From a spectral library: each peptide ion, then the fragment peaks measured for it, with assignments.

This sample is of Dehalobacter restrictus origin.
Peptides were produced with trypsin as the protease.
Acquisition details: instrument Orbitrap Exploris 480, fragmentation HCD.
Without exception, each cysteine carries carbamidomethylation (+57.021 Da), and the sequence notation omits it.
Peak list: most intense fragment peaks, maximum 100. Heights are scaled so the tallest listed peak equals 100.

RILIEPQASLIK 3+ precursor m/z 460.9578
(110.071 : 40)
(115.087 : 13)
(120.081 : 100)
(129.066 : 5)
(129.102 : 20) [y1-H2O]
(130.086 : 17) [y1-NH3]
(136.076 : 42)
(147.113 : 39) [y1]
(157.134 : 5)
(158.092 : 11)
(159.076 : 5)
(173.128 : 21)
(175.119 : 48)
(183.149 : 5)
(185.165 : 15)
(187.144 : 11) [y3++]
(196.144 : 11)
(197.129 : 20)
(199.180 : 37)
(200.103 : 6)
(201.123 : 8)
(213.160 : 5)
(215.139 : 5)
(223.155 : 14)
(225.099 : 7)
(226.119 : 10)
(227.102 : 7)
(227.175 : 10)
(233.165 : 45)
(251.150 : 19)
(254.150 : 5)
(260.197 : 16) [y2]
(262.140 : 9)
(267.116 : 15)
(270.193 : 6) [b2]
(286.140 : 9)
(288.203 : 9)
(311.154 : 12)
(321.157 : 5)
(338.183 : 7)
(343.234 : 8)
(345.224 : 44)
(355.282 : 6) [a3]
(361.244 : 15)
(375.225 : 11)
(378.734 : 19) [y7++]
(380.208 : 10)
(383.276 : 33) [b3]
(395.204 : 31)
(398.220 : 7)
(426.194 : 5)
(426.694 : 12)
(435.272 : 8)
(443.227 : 6)
(451.266 : 8)
(451.740 : 17)
(468.365 : 21) [a4]
(470.210 : 11)
(479.263 : 5)
(496.360 : 49) [b4]
(497.273 : 7)
(500.952 : 21)
(506.237 : 6)
(509.760 : 6)
(523.845 : 25)
(524.246 : 18)
(531.350 : 17) [y5]
(537.843 : 22)
(539.294 : 20)
(545.324 : 7)
(550.300 : 7)
(571.323 : 5)
(576.989 : 51)
(597.374 : 34)
(611.379 : 24)
(621.297 : 25)
(625.403 : 41) [b5]
(642.388 : 8) [y6-NH3]
(648.804 : 5)
(649.306 : 5)
(655.356 : 5)
(659.420 : 8)
(660.355 : 41)
(671.351 : 13)
(672.876 : 17)
(679.340 : 19)
(714.320 : 12)
(715.324 : 17)
(721.420 : 5)
(756.462 : 19) [y7]
(764.425 : 7)
(768.369 : 6)
(773.443 : 6)
(784.434 : 7)
(792.420 : 6)
(799.924 : 9)
(938.415 : 6)
(939.415 : 12)
(978.505 : 7)
(1046.464 : 5)
Probability: 99%

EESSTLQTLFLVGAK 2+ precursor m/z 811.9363
(110.071 : 6)
(120.081 : 28) [F immonium]
(129.066 : 15) [internal-GA]
(129.102 : 24) [y1-H2O]
(130.065 : 6)
(130.086 : 12) [y1-NH3]
(136.076 : 19)
(143.081 : 5)
(143.118 : 7)
(147.076 : 9)
(147.113 : 34) [y1]
(153.066 : 19)
(157.061 : 9)
(159.092 : 9)
(167.082 : 6)
(169.134 : 8)
(171.076 : 20)
(175.119 : 10)
(187.144 : 11) [internal-TL-CO]
(195.076 : 14)
(197.128 : 9) [internal-TL-H2O]
(200.139 : 6) [y2-H2O]
(212.103 : 6) [internal-QT-H2O]
(213.087 : 24)
(214.098 : 20)
(215.140 : 13) [internal-TL]
(217.082 : 7) [internal-ES]
(218.150 : 8) [y2]
(230.114 : 7) [internal-QT]
(231.098 : 52) [a2]
(235.145 : 15)
(240.098 : 11)
(241.082 : 50) [b2-H2O]
(242.150 : 9) [internal-LQ]
(243.135 : 9)
(258.109 : 25)
(259.093 : 47) [b2]
(261.160 : 8) [internal-LF]
(272.172 : 5)
(275.172 : 85) [y3]
(277.118 : 7)
(278.114 : 6)
(284.161 : 5)
(300.119 : 11)
(310.104 : 10)
(325.188 : 10) [internal-TLQ-H2O]
(326.170 : 8)
(328.114 : 60) [b3-H2O]
(343.198 : 13) [internal-TLQ]
(345.171 : 14)
(346.124 : 12) [b3]
(351.130 : 5)
(356.140 : 5)
(362.208 : 13) [internal-TLF]
(369.142 : 13)
(371.194 : 9)
(373.166 : 12)
(374.240 : 60) [y4]
(379.125 : 17)
(387.152 : 8)
(397.135 : 16)
(415.147 : 12) [b4-H2O]
(441.198 : 9)
(457.281 : 6)
(462.161 : 9)
(473.240 : 9)
(475.292 : 10) [internal-TLFL]
(479.790 : 6) [y9-H2O++]
(480.173 : 38)
(487.324 : 44) [y5]
(490.267 : 8) [internal-QTLF]
(498.183 : 39)
(500.237 : 5)
(516.193 : 17) [b5-H2O]
(575.357 : 5)
(585.338 : 8)
(586.324 : 7)
(603.349 : 7)
(611.268 : 16)
(629.279 : 6) [b6-H2O]
(634.392 : 59) [y6]
(684.407 : 6)
(747.476 : 40) [y7]
(773.410 : 7)
(840.375 : 5)
(848.523 : 100) [y8]
(858.387 : 7) [b8-H2O]
(872.483 : 5)
(878.461 : 6)
(918.471 : 6)
(958.576 : 15) [y9-H2O]
(959.558 : 37) [y9-NH3]
(962.530 : 6)
(975.517 : 15)
(976.586 : 95) [y9]
(1048.519 : 8)
(1089.668 : 55) [y10]
(1190.714 : 27) [y11]
(1277.746 : 15) [y12]
(1364.777 : 23) [y13]
Probability: 99%

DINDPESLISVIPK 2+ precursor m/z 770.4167
(110.071 : 5)
(120.081 : 7)
(129.102 : 9) [y1-H2O]
(130.086 : 5) [y1-NH3]
(136.076 : 3)
(147.113 : 13) [y1]
(156.102 : 2)
(171.149 : 13)
(173.128 : 2)
(175.119 : 4)
(183.113 : 3)
(183.149 : 5) [internal-IP-CO]
(185.165 : 19) [internal-VI-CO]
(199.107 : 4) [internal-PE-CO]
(199.144 : 14)
(199.180 : 3) [internal-LI-CO]
(201.123 : 100) [a2]
(202.082 : 4) [internal-ND-CO]
(211.144 : 3) [internal-IP]
(213.160 : 46) [internal-VI]
(226.155 : 6) [y2-H2O]
(227.103 : 8) [internal-PE]
(227.176 : 4) [internal-LI]
(228.134 : 3) [internal-IN]
(229.119 : 27) [b2]
(230.077 : 11) [internal-ND]
(233.165 : 4)
(237.124 : 6)
(244.166 : 57) [y2]
(251.150 : 3)
(260.197 : 4)
(261.159 : 3)
(263.139 : 3)
(281.222 : 3)
(296.124 : 3) [internal-PES-H2O]
(314.135 : 6) [internal-PES]
(326.244 : 19)
(343.161 : 11) [b3]
(348.204 : 4)
(357.250 : 14) [y3]
(383.229 : 3)
(409.208 : 3)
(417.181 : 4)
(427.219 : 6) [internal-PESL]
(428.244 : 4)
(441.161 : 2) [b4-NH3]
(445.317 : 2)
(456.318 : 2) [y4]
(458.189 : 9) [b4]
(461.285 : 3)
(482.297 : 5)
(501.311 : 4)
(512.308 : 3)
(524.235 : 3)
(532.820 : 3) [y10-H2O++]
(533.310 : 10) [y10-NH3++]
(540.303 : 10) [internal-PESLI]
(541.338 : 9)
(541.826 : 16) [y10++]
(543.350 : 13) [y5]
(574.844 : 3)
(577.297 : 6)
(595.308 : 4)
(605.332 : 21)
(609.325 : 3)
(627.333 : 5) [internal-PESLIS]
(638.276 : 3)
(654.417 : 4)
(655.330 : 3)
(656.289 : 3)
(656.434 : 10) [y6]
(685.330 : 4)
(690.382 : 2)
(708.392 : 13)
(718.416 : 7)
(726.404 : 7)
(756.367 : 8)
(791.479 : 3)
(821.477 : 5)
(827.404 : 17)
(839.485 : 8)
(855.476 : 5)
(856.557 : 12) [y8]
(866.392 : 3) [b8-H2O]
(884.398 : 3) [b8]
(926.472 : 9)
(985.592 : 6) [y9]
(1001.615 : 13)
(1041.497 : 13)
(1065.614 : 14) [y10-NH3]
(1066.616 : 15) [y10-NH3 iso1]
(1082.645 : 36) [y10]
(1148.683 : 3)
(1172.541 : 5)
(1197.667 : 6) [y11]
(1212.681 : 3)
(1213.686 : 3)
(1229.562 : 20)
(1311.713 : 5) [y12]
(1342.643 : 10)
Probability: 99%

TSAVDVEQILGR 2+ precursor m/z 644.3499
(110.071 : 7)
(116.071 : 6)
(120.081 : 12)
(129.102 : 71)
(130.065 : 5)
(130.086 : 10)
(136.076 : 15)
(143.081 : 5)
(143.118 : 14) [internal-AV-CO]
(147.113 : 15)
(158.092 : 4) [y1-NH3]
(159.076 : 4) [internal-SA]
(161.092 : 16) [a2]
(169.133 : 3)
(171.076 : 35) [b2-H2O]
(171.113 : 8) [internal-AV]
(173.128 : 3)
(175.119 : 19) [y1]
(185.165 : 3)
(187.108 : 5) [internal-VD-CO]
(189.087 : 15) [b2]
(197.165 : 11)
(199.181 : 5) [internal-IL-CO]
(200.140 : 3)
(201.123 : 8)
(212.104 : 4)
(214.119 : 3)
(215.103 : 4) [internal-VD]
(217.137 : 3)
(224.176 : 3)
(225.161 : 4)
(226.119 : 8)
(227.176 : 4) [internal-IL]
(228.135 : 5)
(230.114 : 3) [internal-EQ-CO]
(232.141 : 17) [y2]
(240.098 : 4) [internal-EQ-H2O]
(242.114 : 55) [b3-H2O]
(242.186 : 5)
(244.129 : 6)
(249.160 : 4)
(258.109 : 7) [internal-EQ]
(260.124 : 25) [b3]
(261.156 : 12)
(286.140 : 9) [internal-AVD]
(312.119 : 4)
(331.198 : 7) [a4]
(337.260 : 5)
(345.225 : 11) [y3]
(355.270 : 4)
(359.193 : 4) [b4]
(374.175 : 7)
(374.239 : 3)
(404.225 : 3)
(456.208 : 6) [b5-H2O]
(458.309 : 9) [y4]
(459.155 : 7)
(461.272 : 18)
(473.242 : 3)
(474.219 : 5) [b5]
(486.311 : 3)
(487.259 : 5)
(517.311 : 7)
(556.280 : 3)
(560.340 : 7)
(586.368 : 19) [y5]
(604.344 : 9)
(604.835 : 3)
(615.355 : 3)
(626.345 : 3)
(627.329 : 7)
(630.393 : 10)
(636.341 : 11)
(673.424 : 6)
(697.400 : 3) [y6-H2O]
(701.430 : 15)
(715.409 : 47) [y6]
(728.437 : 5)
(755.404 : 3)
(766.389 : 3)
(802.466 : 10)
(814.475 : 32) [y7]
(827.507 : 5)
(831.478 : 4)
(896.526 : 3)
(897.552 : 4)
(898.459 : 3)
(911.494 : 3) [y8-H2O]
(912.478 : 5) [y8-NH3]
(914.535 : 4)
(929.504 : 100) [y8]
(933.505 : 14)
(963.454 : 3)
(968.589 : 8)
(979.550 : 5)
(1028.573 : 35) [y9]
(1032.584 : 4)
(1046.591 : 22)
(1099.610 : 20) [y10]
(1159.675 : 11)
Probability: 99%